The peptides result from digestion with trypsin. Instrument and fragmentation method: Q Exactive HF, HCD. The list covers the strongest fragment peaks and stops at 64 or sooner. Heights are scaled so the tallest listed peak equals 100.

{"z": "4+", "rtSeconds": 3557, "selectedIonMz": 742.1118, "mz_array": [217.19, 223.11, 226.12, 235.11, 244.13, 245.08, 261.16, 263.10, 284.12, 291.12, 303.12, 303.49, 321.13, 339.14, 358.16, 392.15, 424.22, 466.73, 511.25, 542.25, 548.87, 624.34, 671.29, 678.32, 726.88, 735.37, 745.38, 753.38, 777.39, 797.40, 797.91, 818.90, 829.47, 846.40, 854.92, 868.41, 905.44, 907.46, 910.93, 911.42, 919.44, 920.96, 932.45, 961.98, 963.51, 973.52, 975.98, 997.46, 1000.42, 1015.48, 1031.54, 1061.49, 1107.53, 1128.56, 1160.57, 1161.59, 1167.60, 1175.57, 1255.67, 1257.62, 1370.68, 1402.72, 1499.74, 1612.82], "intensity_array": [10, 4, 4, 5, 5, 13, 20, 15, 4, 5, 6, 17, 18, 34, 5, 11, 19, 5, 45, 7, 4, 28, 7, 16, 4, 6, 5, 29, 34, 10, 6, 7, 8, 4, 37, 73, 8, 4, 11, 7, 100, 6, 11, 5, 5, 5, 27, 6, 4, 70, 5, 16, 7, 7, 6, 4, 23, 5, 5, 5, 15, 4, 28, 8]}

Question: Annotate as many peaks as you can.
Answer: b17^2 at 919.44, y7 at 868.41, y8 at 1015.48, y4 at 511.25, b16^2 at 854.92, b3 at 339.14, b7 at 777.39, y6 at 753.38, y5 at 624.34, b18^2 at 975.98, b11 at 1167.60, y2 at 261.16, y3 at 424.22, b3-H2O at 321.13, b6 at 678.32, internal FD at 263.10, internal DE at 245.08, internal FDE at 392.15, b17-NH3^2 at 910.93, b15^2 at 797.40, internal PSEIDE at 671.29, internal PSEID at 542.25, y9 at 1128.56, y6-H2O at 735.37, y8-H2O at 997.46, internal FD-CO at 235.11, y2-NH3 at 244.13, y10 at 1257.62, b9 at 973.52, internal EID at 358.16, b16-NH3^2 at 846.40

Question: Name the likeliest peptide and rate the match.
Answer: NSHPIEVPVGHPSEIDEIFDEISYNK [almost certain]

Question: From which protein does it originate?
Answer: Puromycin-sensitive aminopeptidase (Psa-RC, E8NH92), residues 578 to 603; it is shared, with other genes numbering 2.

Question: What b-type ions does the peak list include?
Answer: b3, b6, b7, b9, b11, b15, b16, b17 and b18.